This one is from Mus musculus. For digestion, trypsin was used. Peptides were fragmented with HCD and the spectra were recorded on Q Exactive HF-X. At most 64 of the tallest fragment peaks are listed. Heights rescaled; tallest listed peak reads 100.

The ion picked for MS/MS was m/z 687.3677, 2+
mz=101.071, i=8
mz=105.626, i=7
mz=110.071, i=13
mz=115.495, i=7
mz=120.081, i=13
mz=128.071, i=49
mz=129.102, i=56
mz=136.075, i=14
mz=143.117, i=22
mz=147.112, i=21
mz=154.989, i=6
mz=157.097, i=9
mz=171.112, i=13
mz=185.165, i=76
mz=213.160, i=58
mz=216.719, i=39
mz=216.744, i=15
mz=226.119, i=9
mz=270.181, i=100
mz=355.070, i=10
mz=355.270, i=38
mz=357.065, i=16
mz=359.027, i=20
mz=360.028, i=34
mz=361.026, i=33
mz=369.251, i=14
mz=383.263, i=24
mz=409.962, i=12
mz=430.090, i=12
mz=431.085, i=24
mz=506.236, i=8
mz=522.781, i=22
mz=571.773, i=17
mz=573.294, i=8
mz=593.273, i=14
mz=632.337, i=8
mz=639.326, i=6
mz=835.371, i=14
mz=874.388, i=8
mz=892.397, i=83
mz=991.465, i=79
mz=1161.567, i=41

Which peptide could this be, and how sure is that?
1. LVGIVGGNASETEK (0.99)

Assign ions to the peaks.
129.102 = y1-H2O+; 143.117 = internal GI-CO; 147.112 = y1+; 157.097 = internal VG; 171.112 = internal GI; 185.165 = a2+; 213.160 = b2+; 270.181 = b3+; 355.270 = a4+; 383.263 = b4+; 506.236 = y4+; 593.273 = y5+; 835.371 = y8+; 874.388 = y9-H2O+; 892.397 = y9+; 991.465 = y10+; 1161.567 = y12+